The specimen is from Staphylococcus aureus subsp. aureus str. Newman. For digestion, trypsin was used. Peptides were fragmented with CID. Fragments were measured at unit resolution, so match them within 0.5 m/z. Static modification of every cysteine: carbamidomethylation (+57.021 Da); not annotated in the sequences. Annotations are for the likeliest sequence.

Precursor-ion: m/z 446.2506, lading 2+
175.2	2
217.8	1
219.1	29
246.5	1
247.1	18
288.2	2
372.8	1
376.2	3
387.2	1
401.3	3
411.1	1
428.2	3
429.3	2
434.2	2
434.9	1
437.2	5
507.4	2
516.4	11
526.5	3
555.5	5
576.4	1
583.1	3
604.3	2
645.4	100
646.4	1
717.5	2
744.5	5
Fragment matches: y1 = 175.2; y3 = 401.3; y4 = 516.4; y5 = 645.4; y6 = 744.5; b2 = 247.1; b3 = 376.2; b5 = 604.3; a2 = 219.1; y5 isotope = 646.4
Matches:
1. FVEDLIR [firm, 99%]
Mods: none | Chemical formula: C41H66N10O12 | Calculated monoisotopic mass: 890.4862 Da | Mass error: +0.5 ppm | Backbone bonds with an ion: 6 of 6 | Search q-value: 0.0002